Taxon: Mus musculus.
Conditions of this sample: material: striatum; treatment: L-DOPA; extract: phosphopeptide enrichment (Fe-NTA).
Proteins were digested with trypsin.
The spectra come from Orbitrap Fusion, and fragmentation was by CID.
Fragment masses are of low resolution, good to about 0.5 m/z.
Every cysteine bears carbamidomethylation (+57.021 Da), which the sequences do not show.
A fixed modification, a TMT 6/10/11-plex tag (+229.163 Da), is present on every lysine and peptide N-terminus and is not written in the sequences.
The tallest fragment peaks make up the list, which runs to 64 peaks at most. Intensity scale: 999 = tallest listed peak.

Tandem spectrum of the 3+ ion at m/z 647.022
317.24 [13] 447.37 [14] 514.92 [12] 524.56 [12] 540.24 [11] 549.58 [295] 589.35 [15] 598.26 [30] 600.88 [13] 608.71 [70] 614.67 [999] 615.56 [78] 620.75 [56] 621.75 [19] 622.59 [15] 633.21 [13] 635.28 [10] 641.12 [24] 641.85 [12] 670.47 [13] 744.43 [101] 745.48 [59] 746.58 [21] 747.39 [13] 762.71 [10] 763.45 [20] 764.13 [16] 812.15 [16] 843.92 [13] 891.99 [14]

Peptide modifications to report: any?
Yes, the following: phosphorylation on S7.

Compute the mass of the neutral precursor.
A neutral mass of 1938.044 Da follows from (m/z − 1.00728) × 3.

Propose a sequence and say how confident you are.
SPGEAKS[+79.9663]PAEAK (firm)

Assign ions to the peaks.
* 549.58 = b7-H3PO4 2+
* 614.67 = prec-H3PO4 3+
* 641.12 = prec-H2O 3+
* 744.43 = y5
* 745.48 = y5 13C

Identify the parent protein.
Neurofilament heavy polypeptide (Nefh, P19246), residues 529 to 540.

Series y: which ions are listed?
y5.